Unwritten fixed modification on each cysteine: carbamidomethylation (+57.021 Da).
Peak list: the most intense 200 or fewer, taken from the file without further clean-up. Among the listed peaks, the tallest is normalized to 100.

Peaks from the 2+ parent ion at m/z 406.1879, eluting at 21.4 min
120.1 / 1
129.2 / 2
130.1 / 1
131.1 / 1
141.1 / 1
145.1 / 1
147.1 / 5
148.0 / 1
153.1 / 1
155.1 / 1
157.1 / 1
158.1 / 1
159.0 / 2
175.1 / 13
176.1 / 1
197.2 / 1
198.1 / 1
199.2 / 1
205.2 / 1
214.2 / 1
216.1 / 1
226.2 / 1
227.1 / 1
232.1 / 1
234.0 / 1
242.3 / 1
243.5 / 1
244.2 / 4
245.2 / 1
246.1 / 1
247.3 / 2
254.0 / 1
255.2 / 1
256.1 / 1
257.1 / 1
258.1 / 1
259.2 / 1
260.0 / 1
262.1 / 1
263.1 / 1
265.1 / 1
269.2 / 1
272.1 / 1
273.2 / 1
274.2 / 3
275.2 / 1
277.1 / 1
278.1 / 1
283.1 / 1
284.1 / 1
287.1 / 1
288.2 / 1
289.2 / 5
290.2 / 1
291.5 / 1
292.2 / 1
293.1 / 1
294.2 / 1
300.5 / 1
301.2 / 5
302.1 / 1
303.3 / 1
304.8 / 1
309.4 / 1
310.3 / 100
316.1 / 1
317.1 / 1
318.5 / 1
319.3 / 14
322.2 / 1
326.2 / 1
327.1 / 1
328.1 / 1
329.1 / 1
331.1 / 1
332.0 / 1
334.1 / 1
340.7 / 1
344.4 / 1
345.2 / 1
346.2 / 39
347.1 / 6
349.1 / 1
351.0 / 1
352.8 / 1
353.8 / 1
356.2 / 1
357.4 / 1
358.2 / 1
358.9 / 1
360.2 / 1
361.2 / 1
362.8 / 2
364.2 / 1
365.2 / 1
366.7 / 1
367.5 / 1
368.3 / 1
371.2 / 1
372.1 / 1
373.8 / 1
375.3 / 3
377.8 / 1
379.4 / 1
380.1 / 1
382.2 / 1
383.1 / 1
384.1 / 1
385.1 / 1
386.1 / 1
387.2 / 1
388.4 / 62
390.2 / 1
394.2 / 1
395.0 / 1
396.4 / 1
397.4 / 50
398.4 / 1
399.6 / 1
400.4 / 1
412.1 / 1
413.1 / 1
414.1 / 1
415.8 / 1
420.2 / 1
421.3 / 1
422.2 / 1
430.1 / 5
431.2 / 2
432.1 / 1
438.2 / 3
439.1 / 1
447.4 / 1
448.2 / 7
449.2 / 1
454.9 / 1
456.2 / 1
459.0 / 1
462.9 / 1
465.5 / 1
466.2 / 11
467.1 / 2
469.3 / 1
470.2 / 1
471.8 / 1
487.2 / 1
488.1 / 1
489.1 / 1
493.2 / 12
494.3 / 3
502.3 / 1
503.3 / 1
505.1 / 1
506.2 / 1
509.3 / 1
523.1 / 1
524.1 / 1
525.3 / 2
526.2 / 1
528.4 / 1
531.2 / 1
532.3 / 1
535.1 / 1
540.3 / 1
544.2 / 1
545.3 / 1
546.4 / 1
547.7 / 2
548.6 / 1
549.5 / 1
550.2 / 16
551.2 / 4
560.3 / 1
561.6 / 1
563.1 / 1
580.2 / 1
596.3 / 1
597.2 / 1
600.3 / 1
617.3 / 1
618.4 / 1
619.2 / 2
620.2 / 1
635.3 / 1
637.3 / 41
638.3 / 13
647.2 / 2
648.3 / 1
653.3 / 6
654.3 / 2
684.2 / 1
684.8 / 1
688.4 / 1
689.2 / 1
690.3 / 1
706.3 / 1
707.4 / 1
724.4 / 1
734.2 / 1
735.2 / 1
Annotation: 289.2 [y3 +GGR], 346.2 [y4 +G], 493.2 [y5 +F], 247.3 [y5++], 550.2 [y6 +G], 637.3 [y7 +S], 319.3 [y7++], 466.2 [b5], 310.3 [y7-H2O++], 244.2 [b3-H2O], 301.2 [b4-H2O], 448.2 [b5-H2O], 147.1 [a2], 438.2 [a5], 175.1 [y1 or b2], 397.4 [precursor-H2O++], 449.2 [b5-H2O 13C], 467.1 [b5 13C], 494.3 [y5 13C], 551.2 [y6 13C], 638.3 [y7 13C]
Proposed sequence: SSSGFGGGR (near certain)
Monoisotopic mass: 810.3620 Da | Cleavages seen: 5 of 8 | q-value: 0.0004 | Protein: Keratin, type II cytoskeletal 1b (Krt77, Q6IFZ6) | Residues: 23-31 | Order taken from the database: G7-R9

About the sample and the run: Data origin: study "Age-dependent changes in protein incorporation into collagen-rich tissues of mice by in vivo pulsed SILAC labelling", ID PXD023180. The material is from Mus musculus. The sample: treatment: pulsed SILAC heavy lysine diet. Digestion of the proteins employed trypsin. Fragment ions were generated by CID. The fragment scans are low resolution (about ±0.5 m/z).